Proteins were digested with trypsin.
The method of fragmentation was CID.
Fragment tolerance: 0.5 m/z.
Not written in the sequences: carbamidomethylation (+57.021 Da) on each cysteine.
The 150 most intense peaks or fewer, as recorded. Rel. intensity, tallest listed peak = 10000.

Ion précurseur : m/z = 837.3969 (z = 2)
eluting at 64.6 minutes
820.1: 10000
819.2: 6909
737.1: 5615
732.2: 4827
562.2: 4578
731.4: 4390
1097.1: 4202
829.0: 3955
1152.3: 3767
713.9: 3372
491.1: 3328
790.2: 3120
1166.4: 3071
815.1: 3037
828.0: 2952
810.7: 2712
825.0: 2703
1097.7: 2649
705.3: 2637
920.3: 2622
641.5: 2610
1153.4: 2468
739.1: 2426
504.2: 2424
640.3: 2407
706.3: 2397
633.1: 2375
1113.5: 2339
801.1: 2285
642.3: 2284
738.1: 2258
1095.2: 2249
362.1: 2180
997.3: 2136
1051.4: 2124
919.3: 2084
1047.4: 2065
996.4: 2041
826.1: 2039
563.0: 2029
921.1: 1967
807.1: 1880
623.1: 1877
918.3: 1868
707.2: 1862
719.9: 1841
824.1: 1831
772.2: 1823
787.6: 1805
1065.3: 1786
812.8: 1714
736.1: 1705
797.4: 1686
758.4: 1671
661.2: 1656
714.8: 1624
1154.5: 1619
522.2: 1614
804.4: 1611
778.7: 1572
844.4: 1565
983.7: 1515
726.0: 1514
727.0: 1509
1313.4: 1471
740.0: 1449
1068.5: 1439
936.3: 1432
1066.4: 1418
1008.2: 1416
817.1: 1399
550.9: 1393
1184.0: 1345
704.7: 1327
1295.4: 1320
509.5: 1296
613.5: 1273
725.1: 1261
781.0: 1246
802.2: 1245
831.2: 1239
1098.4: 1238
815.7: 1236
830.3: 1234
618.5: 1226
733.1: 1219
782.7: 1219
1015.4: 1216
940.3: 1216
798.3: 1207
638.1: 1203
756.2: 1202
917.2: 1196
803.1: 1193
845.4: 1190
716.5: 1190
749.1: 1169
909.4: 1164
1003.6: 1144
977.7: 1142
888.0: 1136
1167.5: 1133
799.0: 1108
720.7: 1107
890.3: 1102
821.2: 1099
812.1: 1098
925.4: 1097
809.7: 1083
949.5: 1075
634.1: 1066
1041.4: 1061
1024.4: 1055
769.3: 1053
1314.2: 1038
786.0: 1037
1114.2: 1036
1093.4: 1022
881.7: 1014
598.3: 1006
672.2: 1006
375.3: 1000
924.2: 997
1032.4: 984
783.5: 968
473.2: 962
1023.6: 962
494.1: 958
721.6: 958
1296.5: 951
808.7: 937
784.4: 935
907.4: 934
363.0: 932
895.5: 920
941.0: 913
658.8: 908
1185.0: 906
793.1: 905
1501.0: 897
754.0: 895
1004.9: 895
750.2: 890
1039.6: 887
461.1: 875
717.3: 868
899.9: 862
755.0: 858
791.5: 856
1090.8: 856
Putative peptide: GFAFVTMSTVEEAER
ID confidence: probable, 90%
PTMs: none; Monoisotopic mass: 1672.7767 Da; Error: +1.5 ppm; Explained intensity: 12%; Bond coverage: 6 of 14; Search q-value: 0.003; Measured neutral mass: 1672.779 Da; Order not fixed by the main ion series: G1-V5, S8-T9, A13-R15
Peak identities: y3 at 375.3 | y4 or b5-18 at 504.2 | b5 at 522.2 | b6 at 623.1 | y5 at 633.1 | y5 M+1 at 634.1 | y6 at 732.2 | y6 M+1 at 733.1 | y8 at 920.3 | y8 M+1 at 921.1 | b10 at 1041.4 | y9 at 1051.4 | y10 at 1152.3 | y10 M+1 at 1153.4